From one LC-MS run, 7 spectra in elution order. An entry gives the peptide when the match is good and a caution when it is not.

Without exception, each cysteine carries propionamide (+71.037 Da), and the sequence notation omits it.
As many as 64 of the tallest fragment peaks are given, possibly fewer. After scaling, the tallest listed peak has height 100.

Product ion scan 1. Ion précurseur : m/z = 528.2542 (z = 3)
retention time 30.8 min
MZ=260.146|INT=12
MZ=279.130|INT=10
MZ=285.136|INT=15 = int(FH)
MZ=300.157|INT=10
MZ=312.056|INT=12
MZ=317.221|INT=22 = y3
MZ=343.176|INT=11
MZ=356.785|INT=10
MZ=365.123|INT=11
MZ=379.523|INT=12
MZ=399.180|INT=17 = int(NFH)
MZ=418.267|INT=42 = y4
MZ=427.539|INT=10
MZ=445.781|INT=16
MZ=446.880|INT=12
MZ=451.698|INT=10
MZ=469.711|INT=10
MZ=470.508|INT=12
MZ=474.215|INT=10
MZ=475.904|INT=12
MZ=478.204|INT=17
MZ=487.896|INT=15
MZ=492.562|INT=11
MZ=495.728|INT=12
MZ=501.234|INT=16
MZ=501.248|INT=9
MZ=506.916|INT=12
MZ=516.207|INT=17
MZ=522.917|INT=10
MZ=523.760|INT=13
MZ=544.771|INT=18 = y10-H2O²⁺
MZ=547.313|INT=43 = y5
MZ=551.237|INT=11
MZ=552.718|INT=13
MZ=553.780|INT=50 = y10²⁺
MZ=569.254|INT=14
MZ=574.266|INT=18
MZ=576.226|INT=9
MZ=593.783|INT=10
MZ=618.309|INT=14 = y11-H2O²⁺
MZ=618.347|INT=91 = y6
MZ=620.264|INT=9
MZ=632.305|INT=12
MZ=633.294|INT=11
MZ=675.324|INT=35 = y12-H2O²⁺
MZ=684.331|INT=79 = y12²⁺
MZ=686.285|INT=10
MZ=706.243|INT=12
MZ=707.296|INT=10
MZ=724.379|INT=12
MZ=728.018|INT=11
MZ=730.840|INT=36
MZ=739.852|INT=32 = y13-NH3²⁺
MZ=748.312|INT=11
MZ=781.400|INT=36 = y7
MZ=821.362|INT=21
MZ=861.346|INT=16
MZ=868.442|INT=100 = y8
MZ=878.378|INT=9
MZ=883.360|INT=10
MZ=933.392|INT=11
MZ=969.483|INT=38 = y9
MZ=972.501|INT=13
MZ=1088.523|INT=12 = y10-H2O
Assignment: SQNFHTSYAETLGK (0.99)
PTMs: none
Chemical formula: C69H103N19O24
Cleavages seen: 9 of 13
Source protein: Microtubule-actin cross-linking factor 1, isoforms 1/2/3/4/5 (MACF1, Q9UPN3)

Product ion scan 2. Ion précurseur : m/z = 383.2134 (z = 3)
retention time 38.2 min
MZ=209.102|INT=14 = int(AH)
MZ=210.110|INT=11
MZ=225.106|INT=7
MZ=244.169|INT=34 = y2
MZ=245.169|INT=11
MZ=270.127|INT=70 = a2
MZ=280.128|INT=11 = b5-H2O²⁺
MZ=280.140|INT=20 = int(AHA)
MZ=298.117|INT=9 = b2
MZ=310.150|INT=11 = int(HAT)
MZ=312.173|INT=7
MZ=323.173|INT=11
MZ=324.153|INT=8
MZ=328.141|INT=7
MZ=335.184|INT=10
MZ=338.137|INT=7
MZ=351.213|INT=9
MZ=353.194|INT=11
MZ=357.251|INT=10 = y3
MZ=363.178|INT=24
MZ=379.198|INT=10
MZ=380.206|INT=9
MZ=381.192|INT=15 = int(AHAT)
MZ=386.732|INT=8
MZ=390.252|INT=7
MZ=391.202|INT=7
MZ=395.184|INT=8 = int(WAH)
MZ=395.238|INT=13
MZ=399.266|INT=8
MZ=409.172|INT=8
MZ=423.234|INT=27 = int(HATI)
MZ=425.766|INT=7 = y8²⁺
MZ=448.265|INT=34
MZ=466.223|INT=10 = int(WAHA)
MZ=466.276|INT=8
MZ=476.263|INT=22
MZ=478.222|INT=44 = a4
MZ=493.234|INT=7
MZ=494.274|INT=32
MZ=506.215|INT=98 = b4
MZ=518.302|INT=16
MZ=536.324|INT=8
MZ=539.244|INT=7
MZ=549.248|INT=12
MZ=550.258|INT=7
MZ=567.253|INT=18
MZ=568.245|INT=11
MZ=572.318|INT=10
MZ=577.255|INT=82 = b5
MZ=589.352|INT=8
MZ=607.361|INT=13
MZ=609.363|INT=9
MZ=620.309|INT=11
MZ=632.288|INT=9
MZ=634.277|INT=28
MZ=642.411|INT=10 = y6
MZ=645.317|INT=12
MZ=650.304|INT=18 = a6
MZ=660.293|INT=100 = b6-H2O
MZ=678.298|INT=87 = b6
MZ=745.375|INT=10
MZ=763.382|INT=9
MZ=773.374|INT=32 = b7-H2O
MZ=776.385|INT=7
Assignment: (-18.01)-EWAHATIIPK (0.35); else another sequence or form (0.65)

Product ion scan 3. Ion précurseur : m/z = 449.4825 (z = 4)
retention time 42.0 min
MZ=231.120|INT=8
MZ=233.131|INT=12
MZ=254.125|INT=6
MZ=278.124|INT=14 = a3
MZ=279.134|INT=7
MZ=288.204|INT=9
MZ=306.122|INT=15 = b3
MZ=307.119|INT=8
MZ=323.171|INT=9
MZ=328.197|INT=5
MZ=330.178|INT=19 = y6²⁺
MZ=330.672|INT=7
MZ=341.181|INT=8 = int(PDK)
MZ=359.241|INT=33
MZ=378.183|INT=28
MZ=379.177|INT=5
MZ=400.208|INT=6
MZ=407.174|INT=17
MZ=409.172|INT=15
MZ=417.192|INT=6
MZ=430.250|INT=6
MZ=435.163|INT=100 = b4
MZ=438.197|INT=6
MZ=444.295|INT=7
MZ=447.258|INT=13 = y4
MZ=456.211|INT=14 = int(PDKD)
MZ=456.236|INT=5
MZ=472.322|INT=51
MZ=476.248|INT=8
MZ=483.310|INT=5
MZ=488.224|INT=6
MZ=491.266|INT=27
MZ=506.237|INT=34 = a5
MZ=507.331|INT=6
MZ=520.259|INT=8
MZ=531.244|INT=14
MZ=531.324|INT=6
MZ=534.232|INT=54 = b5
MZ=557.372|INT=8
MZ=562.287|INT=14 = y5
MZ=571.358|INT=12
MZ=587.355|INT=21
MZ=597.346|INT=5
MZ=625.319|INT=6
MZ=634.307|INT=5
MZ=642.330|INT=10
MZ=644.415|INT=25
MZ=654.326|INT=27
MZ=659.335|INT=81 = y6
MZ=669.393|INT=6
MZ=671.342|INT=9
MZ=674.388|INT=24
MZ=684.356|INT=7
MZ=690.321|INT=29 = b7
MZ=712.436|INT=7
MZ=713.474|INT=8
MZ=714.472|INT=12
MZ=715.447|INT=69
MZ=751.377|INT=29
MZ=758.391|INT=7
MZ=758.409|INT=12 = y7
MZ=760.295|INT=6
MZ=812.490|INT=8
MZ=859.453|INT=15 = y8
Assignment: (-18.01)-EGHEVVGVFTVPDKDGK (0.70); else another sequence or form (0.30)

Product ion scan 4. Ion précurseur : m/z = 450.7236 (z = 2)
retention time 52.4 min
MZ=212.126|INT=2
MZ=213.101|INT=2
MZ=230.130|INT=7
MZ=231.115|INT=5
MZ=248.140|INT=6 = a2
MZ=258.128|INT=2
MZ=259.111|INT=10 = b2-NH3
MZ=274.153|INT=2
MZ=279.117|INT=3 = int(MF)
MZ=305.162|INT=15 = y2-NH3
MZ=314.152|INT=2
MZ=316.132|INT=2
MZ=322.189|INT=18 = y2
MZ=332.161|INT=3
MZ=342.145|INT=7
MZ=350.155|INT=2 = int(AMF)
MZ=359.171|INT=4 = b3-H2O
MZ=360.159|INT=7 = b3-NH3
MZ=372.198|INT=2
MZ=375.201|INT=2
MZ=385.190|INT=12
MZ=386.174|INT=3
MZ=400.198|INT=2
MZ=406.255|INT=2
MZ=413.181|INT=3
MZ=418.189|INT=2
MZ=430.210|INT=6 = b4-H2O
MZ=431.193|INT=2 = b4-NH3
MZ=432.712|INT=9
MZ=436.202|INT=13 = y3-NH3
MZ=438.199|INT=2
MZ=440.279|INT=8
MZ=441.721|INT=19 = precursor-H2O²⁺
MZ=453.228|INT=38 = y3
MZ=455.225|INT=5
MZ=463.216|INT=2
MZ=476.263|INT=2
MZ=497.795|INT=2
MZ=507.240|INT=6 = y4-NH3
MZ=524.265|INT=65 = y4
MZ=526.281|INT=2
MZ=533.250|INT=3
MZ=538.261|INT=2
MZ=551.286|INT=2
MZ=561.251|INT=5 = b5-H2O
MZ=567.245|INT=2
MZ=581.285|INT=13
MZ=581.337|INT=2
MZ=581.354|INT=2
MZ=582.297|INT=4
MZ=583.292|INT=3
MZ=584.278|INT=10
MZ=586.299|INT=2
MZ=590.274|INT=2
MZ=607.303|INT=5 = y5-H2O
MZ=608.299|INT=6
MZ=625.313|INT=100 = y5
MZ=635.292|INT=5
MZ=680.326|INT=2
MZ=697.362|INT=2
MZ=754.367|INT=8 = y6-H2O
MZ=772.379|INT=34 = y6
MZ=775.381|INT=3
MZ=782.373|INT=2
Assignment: QFTAMFR (0.99)
PTMs: none
Chemical formula: C41H61N11O10S
Cleavages seen: 5 of 6

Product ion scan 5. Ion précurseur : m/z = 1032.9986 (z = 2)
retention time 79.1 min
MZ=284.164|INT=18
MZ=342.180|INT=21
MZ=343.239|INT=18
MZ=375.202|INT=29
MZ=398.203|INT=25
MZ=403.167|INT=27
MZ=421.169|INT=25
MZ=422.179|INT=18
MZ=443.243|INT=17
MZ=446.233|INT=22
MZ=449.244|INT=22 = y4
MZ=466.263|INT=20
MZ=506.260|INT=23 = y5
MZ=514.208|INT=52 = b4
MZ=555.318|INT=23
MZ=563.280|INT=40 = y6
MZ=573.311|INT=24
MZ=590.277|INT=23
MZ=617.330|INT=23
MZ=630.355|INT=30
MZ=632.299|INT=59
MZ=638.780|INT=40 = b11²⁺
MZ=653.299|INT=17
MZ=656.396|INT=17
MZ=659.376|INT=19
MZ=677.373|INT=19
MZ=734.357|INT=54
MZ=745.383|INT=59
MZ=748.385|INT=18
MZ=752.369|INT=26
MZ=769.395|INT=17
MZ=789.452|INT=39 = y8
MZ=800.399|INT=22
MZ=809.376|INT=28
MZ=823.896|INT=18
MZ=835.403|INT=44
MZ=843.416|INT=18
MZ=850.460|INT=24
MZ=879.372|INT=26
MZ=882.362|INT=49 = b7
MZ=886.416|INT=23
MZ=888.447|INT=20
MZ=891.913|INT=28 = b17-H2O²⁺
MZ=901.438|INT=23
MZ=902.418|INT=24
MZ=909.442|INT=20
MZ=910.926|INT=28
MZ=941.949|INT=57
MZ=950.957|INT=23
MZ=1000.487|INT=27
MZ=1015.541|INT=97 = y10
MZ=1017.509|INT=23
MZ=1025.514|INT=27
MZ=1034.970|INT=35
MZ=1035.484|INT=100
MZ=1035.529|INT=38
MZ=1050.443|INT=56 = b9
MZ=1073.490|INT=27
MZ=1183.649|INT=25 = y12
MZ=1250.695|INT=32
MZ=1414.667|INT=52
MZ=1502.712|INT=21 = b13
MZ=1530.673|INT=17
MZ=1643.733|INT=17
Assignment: THTCPPCPAPELLGGPSVF (0.90)
PTMs: only the fixed ones
Chemical formula: C92H141N23O27S2
Cleavages seen: 7 of 18

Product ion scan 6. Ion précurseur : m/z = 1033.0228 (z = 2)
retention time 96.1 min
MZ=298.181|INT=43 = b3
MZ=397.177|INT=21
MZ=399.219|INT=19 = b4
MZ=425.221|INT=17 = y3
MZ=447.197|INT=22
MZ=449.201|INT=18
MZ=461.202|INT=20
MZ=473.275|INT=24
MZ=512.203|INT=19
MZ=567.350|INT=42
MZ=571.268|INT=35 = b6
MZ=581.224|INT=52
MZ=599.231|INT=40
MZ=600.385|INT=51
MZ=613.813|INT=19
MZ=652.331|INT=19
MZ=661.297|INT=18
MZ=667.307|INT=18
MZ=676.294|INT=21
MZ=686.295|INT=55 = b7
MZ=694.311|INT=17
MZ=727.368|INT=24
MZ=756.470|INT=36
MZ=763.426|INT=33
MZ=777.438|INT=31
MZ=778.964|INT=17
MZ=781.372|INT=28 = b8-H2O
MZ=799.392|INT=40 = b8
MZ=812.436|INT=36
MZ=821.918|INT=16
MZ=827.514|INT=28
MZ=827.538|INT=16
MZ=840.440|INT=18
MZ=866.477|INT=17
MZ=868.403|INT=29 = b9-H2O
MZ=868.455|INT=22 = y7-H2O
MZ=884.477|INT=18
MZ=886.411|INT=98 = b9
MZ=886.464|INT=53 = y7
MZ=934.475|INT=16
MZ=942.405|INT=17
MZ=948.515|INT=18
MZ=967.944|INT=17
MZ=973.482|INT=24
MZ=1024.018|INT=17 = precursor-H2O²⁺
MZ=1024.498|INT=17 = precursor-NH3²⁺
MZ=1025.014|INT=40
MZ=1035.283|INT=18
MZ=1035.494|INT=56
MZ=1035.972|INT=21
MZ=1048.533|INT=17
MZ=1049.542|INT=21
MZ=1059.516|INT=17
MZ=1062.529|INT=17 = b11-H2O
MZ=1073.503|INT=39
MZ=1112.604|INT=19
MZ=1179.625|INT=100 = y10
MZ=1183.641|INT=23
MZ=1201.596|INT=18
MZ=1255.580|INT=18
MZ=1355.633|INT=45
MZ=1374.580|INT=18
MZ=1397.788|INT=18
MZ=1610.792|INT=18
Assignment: SPITGN(+0.98)DLSPPVSFNLMFK (0.85); else another sequence or form (0.15)
PTMs: deamidation on N6
Chemical formula: C94H145N21O29S
Cleavages seen: 8 of 18
Source protein: Glycine--tRNA ligase (GARS1, P41250)

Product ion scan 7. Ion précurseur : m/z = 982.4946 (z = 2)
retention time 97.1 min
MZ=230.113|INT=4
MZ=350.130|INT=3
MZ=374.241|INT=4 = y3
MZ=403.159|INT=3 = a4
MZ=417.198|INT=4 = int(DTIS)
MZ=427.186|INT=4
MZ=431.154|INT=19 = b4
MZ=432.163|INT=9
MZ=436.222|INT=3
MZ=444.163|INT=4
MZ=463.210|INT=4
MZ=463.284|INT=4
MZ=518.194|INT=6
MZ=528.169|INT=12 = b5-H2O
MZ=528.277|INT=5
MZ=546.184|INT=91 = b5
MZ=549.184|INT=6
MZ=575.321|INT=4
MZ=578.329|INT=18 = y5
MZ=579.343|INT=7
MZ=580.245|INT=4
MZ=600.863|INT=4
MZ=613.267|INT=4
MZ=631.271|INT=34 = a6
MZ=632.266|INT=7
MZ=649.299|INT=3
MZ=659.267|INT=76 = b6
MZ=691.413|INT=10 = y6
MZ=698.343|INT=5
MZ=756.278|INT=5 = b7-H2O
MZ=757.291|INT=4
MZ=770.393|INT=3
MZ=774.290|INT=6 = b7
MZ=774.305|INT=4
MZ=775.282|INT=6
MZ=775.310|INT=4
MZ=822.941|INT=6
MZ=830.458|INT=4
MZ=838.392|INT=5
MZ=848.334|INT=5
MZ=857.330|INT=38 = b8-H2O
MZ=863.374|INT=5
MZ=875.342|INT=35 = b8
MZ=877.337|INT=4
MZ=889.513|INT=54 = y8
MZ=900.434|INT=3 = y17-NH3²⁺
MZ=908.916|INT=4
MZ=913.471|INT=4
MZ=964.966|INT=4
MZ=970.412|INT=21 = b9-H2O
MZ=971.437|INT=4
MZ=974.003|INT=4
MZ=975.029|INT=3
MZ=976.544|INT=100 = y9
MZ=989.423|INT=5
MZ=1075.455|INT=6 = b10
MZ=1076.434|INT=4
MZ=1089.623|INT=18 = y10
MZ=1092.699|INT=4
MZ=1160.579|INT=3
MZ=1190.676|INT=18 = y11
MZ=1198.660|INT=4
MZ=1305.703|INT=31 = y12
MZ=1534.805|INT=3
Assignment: FN(-17.03)GEDIDTISPTLGFNIK (0.70); else another sequence or form (0.30)

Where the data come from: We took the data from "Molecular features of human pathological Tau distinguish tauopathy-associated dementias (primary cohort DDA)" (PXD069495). Species of origin: Homo sapiens. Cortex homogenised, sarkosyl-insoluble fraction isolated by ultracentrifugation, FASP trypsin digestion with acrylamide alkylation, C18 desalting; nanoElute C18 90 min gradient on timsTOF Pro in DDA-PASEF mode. Recorded for this sample: material: cerebral cortex; clinical group: chronic traumatic encephalopathy; extract: sarkosyl-insoluble fraction. Enzymatic digestion was performed using trypsin. MS used: timsTOF Pro.